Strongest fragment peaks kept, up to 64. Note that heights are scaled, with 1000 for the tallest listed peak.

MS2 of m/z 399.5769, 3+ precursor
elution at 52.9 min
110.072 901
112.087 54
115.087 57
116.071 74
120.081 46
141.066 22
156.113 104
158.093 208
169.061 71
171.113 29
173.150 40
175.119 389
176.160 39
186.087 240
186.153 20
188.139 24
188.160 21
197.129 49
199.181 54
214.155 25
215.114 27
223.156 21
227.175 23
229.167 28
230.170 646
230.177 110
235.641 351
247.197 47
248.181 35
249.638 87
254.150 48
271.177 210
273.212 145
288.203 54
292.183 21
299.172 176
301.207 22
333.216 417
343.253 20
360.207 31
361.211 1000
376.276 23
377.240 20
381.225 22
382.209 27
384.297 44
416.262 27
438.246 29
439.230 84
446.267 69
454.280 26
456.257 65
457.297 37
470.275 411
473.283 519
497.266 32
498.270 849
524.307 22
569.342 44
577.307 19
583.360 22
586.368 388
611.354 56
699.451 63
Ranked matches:
1) (tmt)-MHLLGQLR (99%)
Elemental formula: C50[13C]4H94N15[15N]O12S
Calculated monoisotopic mass: 1195.7062 Da
Matched intensity: 78%
Cleavages seen: 7 of 7
Species: Homo sapiens
Precursor neutral mass: 1195.709 Da
Matched peaks: y1 at 175.119, y2 at 288.203, y3 at 416.262, y4 at 473.283, y5 at 586.368, y6 at 699.451, b1 at 361.211, b2 at 498.270, b2²⁺ at 249.638, b3 at 611.354, y1-NH3 at 158.093, y2-NH3 at 271.177, y4-NH3 at 456.257, y5-NH3 at 569.342, a1 at 333.216, a2 at 470.275, a3 at 583.360, internal LG at 171.113, internal GQ at 186.087, internal LL-CO at 199.181, internal LL at 227.175, internal LGQ at 299.172, imm(H) at 110.072, imm(R-NH3) at 112.087, whole tag at 230.170

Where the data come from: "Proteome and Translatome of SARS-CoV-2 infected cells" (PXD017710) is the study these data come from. Source organism: Homo sapiens. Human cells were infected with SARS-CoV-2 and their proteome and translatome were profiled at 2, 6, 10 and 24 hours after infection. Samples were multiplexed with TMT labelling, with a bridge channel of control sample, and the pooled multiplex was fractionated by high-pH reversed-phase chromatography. Conditions of this sample: run type: fraction series; material: cells; fraction: 8. Protease: trypsin. How were the spectra acquired? On Q Exactive HF, using HCD.